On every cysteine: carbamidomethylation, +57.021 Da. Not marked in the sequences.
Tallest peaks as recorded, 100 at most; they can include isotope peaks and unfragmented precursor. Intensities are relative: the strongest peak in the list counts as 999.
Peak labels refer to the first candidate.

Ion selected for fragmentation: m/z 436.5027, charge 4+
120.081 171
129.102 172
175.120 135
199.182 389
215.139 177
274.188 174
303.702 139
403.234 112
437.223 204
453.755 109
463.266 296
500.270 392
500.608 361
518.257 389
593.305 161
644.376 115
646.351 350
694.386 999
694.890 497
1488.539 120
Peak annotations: y1 +R at 175.120, y2 +V at 274.188, y3 +E at 403.234, y4 +D at 518.257, y5 +K at 646.351, y7^2+ +LF at 453.755, y11^2+ at 694.386, y11^3+ at 463.266, a2 at 199.182, Imm-F at 120.081, y11^2+ M+1 at 694.890
First choice: LLEPLRDLFKDEVR (99%)
Modifications: none | Molecular formula: C79H131N21O23 | Precursor error: +5.2 ppm | Intensity explained: 66% | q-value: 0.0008 | Measured neutral mass: 1741.982 Da | Residues whose order the peaks leave open: L1-E3, P4-D7, L8-F9

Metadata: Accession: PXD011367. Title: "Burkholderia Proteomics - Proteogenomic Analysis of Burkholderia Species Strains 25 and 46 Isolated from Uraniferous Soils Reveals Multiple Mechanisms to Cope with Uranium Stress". This sample is of Burkholderia sp. H5.7(2011) origin. Experimental condition: strain: SRS-46; genome: SAMN08567954; material: cells; treatment: untreated (no uranium); dose: 0 µM uranium; time: 1 day; medium: 4 M medium with 0.04% yeast extract. The digest was prepared with trypsin. Spectra were acquired on Q Exactive.